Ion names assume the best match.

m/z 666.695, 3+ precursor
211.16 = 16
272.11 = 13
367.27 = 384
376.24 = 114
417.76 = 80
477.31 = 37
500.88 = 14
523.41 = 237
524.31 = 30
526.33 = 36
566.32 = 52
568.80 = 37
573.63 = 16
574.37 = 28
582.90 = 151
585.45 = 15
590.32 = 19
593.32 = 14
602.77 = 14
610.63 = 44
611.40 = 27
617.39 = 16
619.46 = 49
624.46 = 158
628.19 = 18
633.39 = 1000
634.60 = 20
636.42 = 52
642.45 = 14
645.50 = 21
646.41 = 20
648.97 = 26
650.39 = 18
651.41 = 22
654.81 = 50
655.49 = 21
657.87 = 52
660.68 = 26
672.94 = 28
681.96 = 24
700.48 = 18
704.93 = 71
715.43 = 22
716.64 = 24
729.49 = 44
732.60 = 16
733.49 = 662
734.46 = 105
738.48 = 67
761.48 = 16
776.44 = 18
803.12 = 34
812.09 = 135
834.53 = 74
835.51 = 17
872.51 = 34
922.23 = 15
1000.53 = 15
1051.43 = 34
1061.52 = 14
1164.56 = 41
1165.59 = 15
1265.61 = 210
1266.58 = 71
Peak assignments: 367.27 (y(4)++) | 376.24 (y(1)) | 417.76 (y(5)++) | 523.41 (y(2)) | 524.31 (y(2) M+1) | 526.33 (b(9)++) | 566.32 (b(5)) | 582.90 (b(10)++) | 619.46 (y(3)-NH3) | 624.46 (b(11)-H2O++) | 633.39 (b(11)++) | 636.42 (y(3)) | 672.94 (b(12)-H2O++) | 681.96 (b(12)++) | 715.43 (y(4)-H2O) | 729.49 (b(13)-H2O++) | 733.49 (y(4)) | 734.46 (y(4) M+1) | 738.48 (b(13)++) | 776.44 (b(7)) | 812.09 (b(14)++) | 834.53 (y(5)) | 835.51 (y(5) M+1) | 872.51 (y(13)-H2O++) | 1051.43 (b(9)) | 1164.56 (b(10)) | 1165.59 (b(10) M+1) | 1265.61 (b(11)) | 1266.58 (b(11) M+1)
Proposed sequence: HVNTNPLC[Carbamidomethyl]DLTPIFK[TMT6plex]
P(correct): 99%
Mods: carbamidomethylation on C8 and a TMT 6/10/11-plex tag on K15
Chemical formula: C87[13C]4H145N22[15N]O25S
Bond coverage: 8 of 14
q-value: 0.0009
Residues whose order the peaks leave open: H1-N5, P6-L7, C8-D9

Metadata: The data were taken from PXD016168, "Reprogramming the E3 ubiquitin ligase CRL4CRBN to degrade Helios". Biological source: Homo sapiens. Experimental condition: run type: fraction series; strain: Jurkat; material: cells; health: T-cell acute lymphoblastic leukemia cell line; time: 4 hours; tmt channels: vehicle (DMSO) x3, ALV1 1 µM, ALV2 1 µM; fraction: 2. The proteins had been digested by trypsin. The instrument in this experiment was Orbitrap Fusion Lumos; ions were fragmented by CID. The fragment scans are low resolution (about ±0.5 m/z).